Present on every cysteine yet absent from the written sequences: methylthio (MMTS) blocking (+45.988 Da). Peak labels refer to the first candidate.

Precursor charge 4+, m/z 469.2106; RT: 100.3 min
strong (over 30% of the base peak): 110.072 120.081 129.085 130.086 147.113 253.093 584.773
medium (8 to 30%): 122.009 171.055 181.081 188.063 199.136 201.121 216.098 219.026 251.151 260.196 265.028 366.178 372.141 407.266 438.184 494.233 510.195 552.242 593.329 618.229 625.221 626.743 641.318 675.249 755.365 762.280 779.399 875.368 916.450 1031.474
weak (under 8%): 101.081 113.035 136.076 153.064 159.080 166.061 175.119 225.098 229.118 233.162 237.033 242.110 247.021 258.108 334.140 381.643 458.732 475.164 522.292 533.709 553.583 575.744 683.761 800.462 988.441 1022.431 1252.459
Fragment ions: 147.11 y1 +K, 260.20 y2 +L, 407.27 y3 +F, 522.29 y4 +D, 593.33 y5 +A, 779.40 y7 +GE, 916.45 y8 +H, 458.73 y8^2, 1031.47 y9 +D, 584.77 y10^2 +H, 641.32 y11^2 +L, 755.37 y13^2 +DL, 553.58 y14^3 +C, 216.10 b2 +TN, 130.09 y1-NH3, 201.12 internal DL-CO, 225.10 internal HD-CO, 229.12 internal DL, 251.15 internal LH, 253.09 internal HD, 258.11 internal GEA, 334.14 internal ADF, 366.18 internal LHD, 110.07 immonium H, 120.08 immonium F
Ranked matches:
- TNCDLLHDHGEADFLK	99%
Molecular formula: C79H120N22O27S2 | Error: -0.1 ppm | Matched intensity: 57% | Source protein: Albumin (ALB, P19121) | Protein positions: 418-433 | Protein's organism: Gallus gallus

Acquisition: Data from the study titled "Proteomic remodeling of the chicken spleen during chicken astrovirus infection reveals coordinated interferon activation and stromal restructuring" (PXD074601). Taxonomy: Gallus gallus. Experimental condition: strain: specific-pathogen-free White Leghorn; material: spleen; time: 4 days post-infection. The protease here was trypsin. Spectra were acquired on Q Exactive.